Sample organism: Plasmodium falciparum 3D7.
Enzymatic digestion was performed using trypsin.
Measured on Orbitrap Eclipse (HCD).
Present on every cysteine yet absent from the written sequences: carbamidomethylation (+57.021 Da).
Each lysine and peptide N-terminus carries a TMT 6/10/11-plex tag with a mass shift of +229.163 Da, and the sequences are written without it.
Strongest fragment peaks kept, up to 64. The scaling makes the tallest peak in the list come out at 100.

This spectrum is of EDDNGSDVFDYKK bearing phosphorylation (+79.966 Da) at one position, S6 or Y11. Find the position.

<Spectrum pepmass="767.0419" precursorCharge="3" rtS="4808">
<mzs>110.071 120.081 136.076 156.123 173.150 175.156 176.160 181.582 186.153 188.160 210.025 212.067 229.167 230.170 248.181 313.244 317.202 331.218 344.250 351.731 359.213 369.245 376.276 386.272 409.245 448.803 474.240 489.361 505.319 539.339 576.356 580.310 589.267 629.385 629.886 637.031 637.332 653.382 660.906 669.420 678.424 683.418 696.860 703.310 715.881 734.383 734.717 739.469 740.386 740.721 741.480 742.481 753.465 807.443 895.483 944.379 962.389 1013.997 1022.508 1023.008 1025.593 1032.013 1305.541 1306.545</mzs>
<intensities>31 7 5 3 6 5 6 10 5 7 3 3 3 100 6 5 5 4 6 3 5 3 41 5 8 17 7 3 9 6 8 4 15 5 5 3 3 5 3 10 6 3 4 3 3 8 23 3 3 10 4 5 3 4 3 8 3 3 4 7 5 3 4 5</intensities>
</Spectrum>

The modification is on S6: EDDNGS(ph)DVFDYKK. It is S6, and not Y11, that fits y3^2 at 448.803 and y6^2 at 629.385.

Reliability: 98%
Peaks accounted for: 230.170 -> intact tag, 376.276 -> y1, 448.803 -> y3^2, 589.267 -> b3, 734.383 -> p-98^3, 944.379 -> b7-98, 474.240 -> b2, 120.081 -> F immonium, 629.886 -> y6^2 iso1, 359.213 -> b1, 629.385 -> y6^2, 1306.545 -> b10-98 iso1, 136.076 -> Y immonium, 1305.541 -> b10-98, 331.218 -> a1, 703.310 -> b4